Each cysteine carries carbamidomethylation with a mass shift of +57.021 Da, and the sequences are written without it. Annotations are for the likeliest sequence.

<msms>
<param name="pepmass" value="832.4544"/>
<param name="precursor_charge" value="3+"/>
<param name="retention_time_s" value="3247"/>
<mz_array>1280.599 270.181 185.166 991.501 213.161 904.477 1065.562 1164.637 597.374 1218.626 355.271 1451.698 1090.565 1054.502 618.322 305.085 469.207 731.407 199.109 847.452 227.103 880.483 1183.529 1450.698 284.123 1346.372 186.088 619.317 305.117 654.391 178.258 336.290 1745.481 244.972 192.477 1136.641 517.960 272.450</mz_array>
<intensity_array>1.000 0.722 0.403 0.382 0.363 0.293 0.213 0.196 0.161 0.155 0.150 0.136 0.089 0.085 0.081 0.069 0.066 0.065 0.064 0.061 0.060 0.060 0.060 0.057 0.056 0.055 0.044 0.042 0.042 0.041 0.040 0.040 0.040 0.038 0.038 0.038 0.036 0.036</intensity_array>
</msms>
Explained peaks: {"y9": 847.452, "y10 +G": 904.477, "y11 +S": 991.501, "y12 +V": 1090.565, "y14 +GA": 1218.626, "b5": 597.374, "b6 +G": 654.391, "b8 +PE": 880.483, "b10 +GQ": 1065.562, "b11 +V": 1164.637, "a11": 1136.641, "internal LVG": 270.181, "internal GPE": 284.123}
Rank 1: IRDLVGPEGQVLGAVSGGVDSTVAAK (very likely, 90%)
PTMs: none | Molecular formula: C107H183N31O37 | Calculated monoisotopic mass: 2494.3391 Da | Precursor mass error: +0.9 ppm | Explained intensity: 44% | Backbone bonds with an ion: 10 of 25 | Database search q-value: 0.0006 | Taxon: Sordaria macrospora | Observed mass: 2494.341 Da

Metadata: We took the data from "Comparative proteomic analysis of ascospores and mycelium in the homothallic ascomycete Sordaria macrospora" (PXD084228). Species: Sordaria macrospora. The sample: genotype: wild type; medium: SWG medium. Enzyme used for proteolysis: trypsin. Fragment spectra were generated by HCD and measured on Q Exactive HF.